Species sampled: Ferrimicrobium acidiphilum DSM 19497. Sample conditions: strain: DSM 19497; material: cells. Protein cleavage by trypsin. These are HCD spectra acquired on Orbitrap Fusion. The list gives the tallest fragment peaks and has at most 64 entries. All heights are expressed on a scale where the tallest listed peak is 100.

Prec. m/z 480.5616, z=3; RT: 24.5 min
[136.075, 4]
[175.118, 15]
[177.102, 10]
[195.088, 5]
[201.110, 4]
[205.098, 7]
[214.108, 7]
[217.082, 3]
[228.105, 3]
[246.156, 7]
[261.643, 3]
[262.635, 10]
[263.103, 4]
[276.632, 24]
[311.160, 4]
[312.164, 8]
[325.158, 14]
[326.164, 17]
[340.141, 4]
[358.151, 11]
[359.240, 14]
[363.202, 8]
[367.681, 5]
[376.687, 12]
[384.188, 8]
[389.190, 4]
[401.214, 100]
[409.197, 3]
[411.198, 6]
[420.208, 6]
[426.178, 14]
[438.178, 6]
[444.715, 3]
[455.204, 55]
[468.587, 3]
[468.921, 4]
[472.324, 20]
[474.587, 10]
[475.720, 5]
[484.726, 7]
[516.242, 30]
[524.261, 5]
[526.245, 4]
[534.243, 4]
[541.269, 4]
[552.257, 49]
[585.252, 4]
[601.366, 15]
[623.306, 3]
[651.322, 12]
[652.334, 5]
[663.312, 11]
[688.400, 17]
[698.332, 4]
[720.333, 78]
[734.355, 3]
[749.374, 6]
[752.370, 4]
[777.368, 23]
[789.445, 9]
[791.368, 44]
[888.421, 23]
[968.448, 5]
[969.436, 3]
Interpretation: GHYPPPAGFDPER
Conf.: very high, 99%
Lower-ranked matches: -
PTMs: none
Formula: C66H90N18O19
Calculated monoisotopic mass: 1438.6630 Da
Bonds covered: 9 of 12
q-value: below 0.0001
Taxon: Ferrimicrobium acidiphilum
Residues whose order the peaks leave open: G1-H2, A7-G8, P11-E12
Matched peaks: 136.075 -> imm(Y) | 175.118 -> y1 | 177.102 -> int. GF-CO | 195.088 -> b2 | 201.110 -> y3²⁺ | 205.098 -> int. GF | 228.105 -> b4²⁺ | 263.103 -> int. FD | 276.632 -> b5²⁺ | 325.158 -> b6²⁺ | 340.141 -> b3-H2O | 358.151 -> b3 | 363.202 -> int. PPPA | 384.188 -> y3-NH3 | 389.190 -> b8²⁺ | 401.214 -> y3 | 444.715 -> y8²⁺ | 455.204 -> b4 | 484.726 -> y9-NH3²⁺ | 516.242 -> y4 | 524.261 -> a5 | 534.243 -> b5-H2O | 552.257 -> b5 | 663.312 -> y5 | 749.374 -> a8 | 777.368 -> b8 | 791.368 -> y7 | 888.421 -> y8 | 968.448 -> y9-NH3
Looks chimeric with: HRDLETSELLAR (3+), giving 246.156 -> y2 | 359.240 -> y3 | 409.197 -> b3 | 472.324 -> y4 | 601.366 -> y5 | 651.322 -> b5 | 688.400 -> y6 | 752.370 -> b6 | 789.445 -> y7